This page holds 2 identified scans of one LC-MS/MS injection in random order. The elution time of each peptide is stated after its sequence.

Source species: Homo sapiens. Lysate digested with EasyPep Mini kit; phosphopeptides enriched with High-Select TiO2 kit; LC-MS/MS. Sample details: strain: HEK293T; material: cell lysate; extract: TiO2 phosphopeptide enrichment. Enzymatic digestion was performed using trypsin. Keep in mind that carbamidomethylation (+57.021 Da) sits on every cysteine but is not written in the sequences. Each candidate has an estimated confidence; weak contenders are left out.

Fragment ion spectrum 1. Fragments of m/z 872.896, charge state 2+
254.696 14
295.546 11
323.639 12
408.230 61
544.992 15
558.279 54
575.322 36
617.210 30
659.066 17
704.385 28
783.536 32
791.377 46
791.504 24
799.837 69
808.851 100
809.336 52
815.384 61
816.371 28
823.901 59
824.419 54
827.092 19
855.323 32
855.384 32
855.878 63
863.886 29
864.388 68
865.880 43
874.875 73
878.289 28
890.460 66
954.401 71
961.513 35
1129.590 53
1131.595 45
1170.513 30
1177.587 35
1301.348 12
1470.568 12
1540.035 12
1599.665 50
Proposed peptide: DKY(+79.97)EPAAVSEQGDKK
Confidence: almost certain
Annotated peaks: 575.322 [y5+], 791.377 [y7+], 890.460 [y8+], 961.513 [y9+], 1129.590 [y11+], 815.384 [y14++], 855.323 [b7+], 954.401 [b8+], 1470.568 [b13+], 799.837 [b14++], 558.279 [y5-NH3+], 823.901 [p-H3PO4++], 863.886 [p-H2O++], 864.388 [p-NH3++]
Eluted at 13.4 min

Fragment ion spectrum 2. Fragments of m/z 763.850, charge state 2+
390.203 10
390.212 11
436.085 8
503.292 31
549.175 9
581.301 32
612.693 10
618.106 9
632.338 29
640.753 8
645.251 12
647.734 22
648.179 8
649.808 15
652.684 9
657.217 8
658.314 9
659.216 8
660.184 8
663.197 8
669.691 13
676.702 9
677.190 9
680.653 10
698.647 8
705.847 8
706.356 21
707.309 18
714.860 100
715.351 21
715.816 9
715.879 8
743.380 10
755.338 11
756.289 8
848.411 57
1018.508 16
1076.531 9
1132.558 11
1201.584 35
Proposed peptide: LNS(+79.97)GGGLSEELGSAR
Confidence: almost certain
Annotated peaks: 390.212 [y4+], 503.292 [y5+], 632.338 [y6+], 848.411 [y8+], 1018.508 [y10+], 1132.558 [y12+], 707.309 [y14++], 743.380 [y7-H2O+], 1201.584 [y13-H3PO4+], 658.314 [y14-H3PO4++], 549.175 [b6-NH3+], 581.301 [b7-H3PO4+], 714.860 [p-H3PO4++], 755.338 [p-NH3++]
Eluted at 30.5 min